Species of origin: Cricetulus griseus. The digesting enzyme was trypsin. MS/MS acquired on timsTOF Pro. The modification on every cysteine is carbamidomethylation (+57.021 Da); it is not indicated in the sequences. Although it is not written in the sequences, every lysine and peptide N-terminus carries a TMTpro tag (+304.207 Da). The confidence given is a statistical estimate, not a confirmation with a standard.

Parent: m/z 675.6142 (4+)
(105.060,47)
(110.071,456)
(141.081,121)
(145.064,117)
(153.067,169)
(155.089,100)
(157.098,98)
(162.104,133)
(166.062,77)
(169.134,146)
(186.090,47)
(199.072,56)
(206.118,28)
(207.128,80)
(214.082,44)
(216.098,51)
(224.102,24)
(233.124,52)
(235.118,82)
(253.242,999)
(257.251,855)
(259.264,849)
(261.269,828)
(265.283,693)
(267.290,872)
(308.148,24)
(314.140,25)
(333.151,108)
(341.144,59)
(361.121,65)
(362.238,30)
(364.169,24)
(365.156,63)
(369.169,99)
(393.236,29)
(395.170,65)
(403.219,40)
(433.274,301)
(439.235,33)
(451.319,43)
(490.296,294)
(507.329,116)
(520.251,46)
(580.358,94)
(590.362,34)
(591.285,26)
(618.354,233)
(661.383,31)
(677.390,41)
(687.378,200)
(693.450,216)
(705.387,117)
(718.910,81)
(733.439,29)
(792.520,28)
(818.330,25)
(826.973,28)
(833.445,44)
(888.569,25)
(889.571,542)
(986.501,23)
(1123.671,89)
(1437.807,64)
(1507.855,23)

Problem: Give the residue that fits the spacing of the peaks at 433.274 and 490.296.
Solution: The distance between the peaks is 57.022, which fits the residue mass of glycine (G), 57.021.

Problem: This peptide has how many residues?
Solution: Number of residues: 22.

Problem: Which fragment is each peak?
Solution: 451.319 y1 +K, 580.358 y2 +E, 693.450 y3 +L, 792.520 y4 +V, 889.571 y5 +P, 1123.671 y7 +PH, 718.910 y10++ +PSE, 1507.855 y11 +A, 362.238 b1 +G, 433.274 b2 +A, 490.296 b3 +G, 618.354 b4 +Q, 705.387 b5 +S, 833.445 b6 +Q, 661.383 y9-H2O++, 687.378 b5-H2O, 590.362 a4, 677.390 a5, 216.098 internal AGS, 110.071 Imm-H

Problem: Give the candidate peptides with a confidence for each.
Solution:
- GAGQSQAGSGSAPSEPHPVLEK - almost certain

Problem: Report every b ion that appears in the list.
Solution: b1, b2, b3, b4, b5 and b6.

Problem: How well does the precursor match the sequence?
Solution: Compared with the calculated m/z (675.6116), the error amounts to +3.9 ppm.

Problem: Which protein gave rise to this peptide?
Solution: YTH domain-containing family protein (Ythdf2, A0A8C2MDM8), residues 370 to 391; the same sequence is also encoded elsewhere (other genes: 1).

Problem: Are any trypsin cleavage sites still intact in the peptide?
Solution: None were missed.